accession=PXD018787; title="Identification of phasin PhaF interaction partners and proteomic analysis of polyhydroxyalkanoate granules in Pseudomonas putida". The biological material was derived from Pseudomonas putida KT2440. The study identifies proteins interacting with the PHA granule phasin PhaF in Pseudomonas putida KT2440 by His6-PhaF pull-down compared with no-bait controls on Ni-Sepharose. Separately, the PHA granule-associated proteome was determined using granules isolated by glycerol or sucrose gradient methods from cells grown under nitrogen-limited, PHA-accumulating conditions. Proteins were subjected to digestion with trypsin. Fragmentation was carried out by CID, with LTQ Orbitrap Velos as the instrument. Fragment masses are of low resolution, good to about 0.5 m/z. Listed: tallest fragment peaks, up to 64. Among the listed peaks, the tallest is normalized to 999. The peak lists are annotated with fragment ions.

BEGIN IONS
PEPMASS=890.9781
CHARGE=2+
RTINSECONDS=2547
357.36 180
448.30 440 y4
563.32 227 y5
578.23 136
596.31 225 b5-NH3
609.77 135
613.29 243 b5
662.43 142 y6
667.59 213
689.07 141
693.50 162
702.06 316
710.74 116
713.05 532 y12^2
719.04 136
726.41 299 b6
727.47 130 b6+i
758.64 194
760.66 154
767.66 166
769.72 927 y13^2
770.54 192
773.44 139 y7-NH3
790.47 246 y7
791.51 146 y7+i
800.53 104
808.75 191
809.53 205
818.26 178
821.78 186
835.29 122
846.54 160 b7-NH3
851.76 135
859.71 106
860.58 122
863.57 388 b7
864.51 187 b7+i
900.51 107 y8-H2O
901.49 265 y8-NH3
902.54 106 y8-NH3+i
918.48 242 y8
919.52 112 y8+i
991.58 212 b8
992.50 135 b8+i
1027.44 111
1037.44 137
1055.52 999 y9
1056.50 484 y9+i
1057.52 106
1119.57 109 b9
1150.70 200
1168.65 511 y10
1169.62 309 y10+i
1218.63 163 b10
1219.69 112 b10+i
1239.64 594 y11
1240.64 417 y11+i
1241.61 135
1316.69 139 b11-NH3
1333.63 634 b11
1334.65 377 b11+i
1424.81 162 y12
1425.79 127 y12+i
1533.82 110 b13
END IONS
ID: NEIK(cam)ALHQQVDSLTK (probable)
Modified residues: carbamidomethylation on K4; Elemental formula: C76H129N23O26; Theoretical neutral mass: 1779.9479 Da; Error: -3.5 ppm; Intensity explained: 72%; Bonds covered: 11 of 14; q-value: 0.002; Protein's organism: Pseudomonas putida